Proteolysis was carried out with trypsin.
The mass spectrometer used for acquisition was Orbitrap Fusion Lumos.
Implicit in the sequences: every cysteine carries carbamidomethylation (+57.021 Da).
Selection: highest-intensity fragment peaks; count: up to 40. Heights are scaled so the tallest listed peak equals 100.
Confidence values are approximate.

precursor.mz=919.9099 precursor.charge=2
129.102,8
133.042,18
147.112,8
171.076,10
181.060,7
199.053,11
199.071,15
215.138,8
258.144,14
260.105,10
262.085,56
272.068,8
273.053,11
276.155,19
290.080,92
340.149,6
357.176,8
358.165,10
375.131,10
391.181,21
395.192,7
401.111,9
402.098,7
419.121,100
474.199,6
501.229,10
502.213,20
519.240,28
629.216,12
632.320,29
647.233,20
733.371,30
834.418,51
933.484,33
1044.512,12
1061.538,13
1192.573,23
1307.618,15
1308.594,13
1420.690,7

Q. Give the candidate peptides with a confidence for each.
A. CEELDMQVTTLQDEK
Certainty: 99%

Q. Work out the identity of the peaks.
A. 147.112 -> y1, 276.155 -> y2, 391.181 -> y3, 519.240 -> y4, 632.320 -> y5, 733.371 -> y6, 834.418 -> y7, 933.484 -> y8, 1061.538 -> y9, 1192.573 -> y10, 1307.618 -> y11, 1420.690 -> y12, 290.080 -> b2, 419.121 -> b3, 647.233 -> b5, 129.102 -> y1-H2O, 258.144 -> y2-H2O, 501.229 -> y4-H2O, 502.213 -> y4-NH3, 1044.512 -> y9-NH3, 272.068 -> b2-H2O, 401.111 -> b3-H2O, 629.216 -> b5-H2O, 133.042 -> a1, 262.085 -> a2, 215.138 -> internal-TL, 260.105 -> internal-MQ, 357.176 -> internal-LQD, 375.131 -> internal-DMQ, 474.199 -> internal-DMQV

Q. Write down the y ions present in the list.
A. y1, y2, y3, y4, y5, y6, y7, y8, y9, y10, y11 and y12.

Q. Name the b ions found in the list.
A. b2, b3 and b5.